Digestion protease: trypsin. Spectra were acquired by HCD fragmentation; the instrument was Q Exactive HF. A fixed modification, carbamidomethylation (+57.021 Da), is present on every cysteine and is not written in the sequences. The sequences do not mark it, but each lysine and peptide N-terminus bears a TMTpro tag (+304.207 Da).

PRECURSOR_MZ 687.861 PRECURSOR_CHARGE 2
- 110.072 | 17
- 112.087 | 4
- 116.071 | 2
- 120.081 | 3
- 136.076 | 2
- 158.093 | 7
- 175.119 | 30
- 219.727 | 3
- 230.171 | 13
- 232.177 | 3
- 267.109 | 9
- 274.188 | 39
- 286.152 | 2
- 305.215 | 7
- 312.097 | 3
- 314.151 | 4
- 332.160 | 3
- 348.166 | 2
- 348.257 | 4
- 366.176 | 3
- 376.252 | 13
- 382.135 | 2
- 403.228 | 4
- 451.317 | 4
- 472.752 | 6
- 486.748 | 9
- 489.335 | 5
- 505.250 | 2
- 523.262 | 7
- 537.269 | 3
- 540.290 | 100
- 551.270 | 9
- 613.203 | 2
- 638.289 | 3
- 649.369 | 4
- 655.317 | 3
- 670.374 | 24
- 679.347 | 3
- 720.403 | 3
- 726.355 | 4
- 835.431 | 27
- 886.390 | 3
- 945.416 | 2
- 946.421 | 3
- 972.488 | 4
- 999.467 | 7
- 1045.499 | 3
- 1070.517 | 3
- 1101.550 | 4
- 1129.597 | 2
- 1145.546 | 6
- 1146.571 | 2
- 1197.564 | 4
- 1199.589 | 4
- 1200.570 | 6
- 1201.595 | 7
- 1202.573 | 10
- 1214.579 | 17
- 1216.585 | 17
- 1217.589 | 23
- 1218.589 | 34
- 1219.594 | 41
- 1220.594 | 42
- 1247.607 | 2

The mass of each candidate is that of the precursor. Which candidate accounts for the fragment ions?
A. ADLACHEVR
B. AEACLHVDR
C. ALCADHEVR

Select C (ALCADHEVR). How many b and y ions does each candidate match? 11 for A, 3 for B and 16 for C.

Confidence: 99%
Peak assignments: 175.119 is y1 +R, 274.188 is y2 +V, 403.228 is y3 +E, 540.290 is y4 +H, 655.317 is y5 +D, 726.355 is y6 +A, 886.390 is y7 +C, 999.467 is y8 +L, 376.252 is b1 +A, 489.335 is b2 +L, 649.369 is b3 +C, 720.403 is b4 +A, 835.431 is b5 +D, 972.488 is b6 +H, 486.748 is b6²⁺, 551.270 is b7²⁺ +E, 158.093 is y1-NH3, 523.262 is y4-NH3, 638.289 is y5-NH3, 348.257 is a1, 679.347 is prec-NH3²⁺, 267.109 is int(HE), 348.166 is int(HEV-H2O), 366.176 is int(HEV), 382.135 is int(DHE), 110.072 is H immonium, 112.087 is R-NH3 immonium, 305.215 is cleaved tag